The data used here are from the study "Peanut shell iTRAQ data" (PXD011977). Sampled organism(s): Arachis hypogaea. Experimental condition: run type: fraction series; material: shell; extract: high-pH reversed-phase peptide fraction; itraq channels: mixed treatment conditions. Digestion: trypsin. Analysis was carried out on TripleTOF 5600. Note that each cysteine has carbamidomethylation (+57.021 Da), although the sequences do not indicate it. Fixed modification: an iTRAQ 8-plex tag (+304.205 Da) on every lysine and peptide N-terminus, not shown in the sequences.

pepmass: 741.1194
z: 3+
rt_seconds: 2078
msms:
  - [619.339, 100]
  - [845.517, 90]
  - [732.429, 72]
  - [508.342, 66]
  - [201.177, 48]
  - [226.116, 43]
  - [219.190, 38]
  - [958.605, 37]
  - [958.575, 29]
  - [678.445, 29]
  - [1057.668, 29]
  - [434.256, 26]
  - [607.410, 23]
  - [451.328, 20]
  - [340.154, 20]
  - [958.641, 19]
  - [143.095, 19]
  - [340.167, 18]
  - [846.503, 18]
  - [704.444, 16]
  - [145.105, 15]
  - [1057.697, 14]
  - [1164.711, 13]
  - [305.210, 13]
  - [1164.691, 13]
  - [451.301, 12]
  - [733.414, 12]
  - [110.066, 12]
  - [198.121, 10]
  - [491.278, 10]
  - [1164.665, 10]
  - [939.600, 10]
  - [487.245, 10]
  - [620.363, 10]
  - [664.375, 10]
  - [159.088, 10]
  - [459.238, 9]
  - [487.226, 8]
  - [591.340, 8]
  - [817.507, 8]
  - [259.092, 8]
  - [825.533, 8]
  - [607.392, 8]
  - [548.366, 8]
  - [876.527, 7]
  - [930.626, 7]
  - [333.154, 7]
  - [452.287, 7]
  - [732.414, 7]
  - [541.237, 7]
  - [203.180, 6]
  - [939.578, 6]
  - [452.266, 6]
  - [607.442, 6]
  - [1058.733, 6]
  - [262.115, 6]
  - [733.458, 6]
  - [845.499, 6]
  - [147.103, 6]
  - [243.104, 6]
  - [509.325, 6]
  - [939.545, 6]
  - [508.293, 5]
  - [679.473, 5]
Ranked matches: {"EGQILLVPQNFAVGK": "99%"}
Monoisotopic mass: 2220.3092 Da
Matched intensity: 32%
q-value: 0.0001
Neutral mass: 2220.336 Da
Peaks accounted for: 508.342 y(2); 607.410 y(3); 678.445 y(4); 939.545 y(6); 1164.665 y(8); 434.256 b(1); 491.278 b(2); 619.339 b(3); 732.414 b(4); 845.499 b(5); 958.575 b(6); 1057.668 b(7); 591.340 a(3); 817.507 a(5); 333.154 NFA internal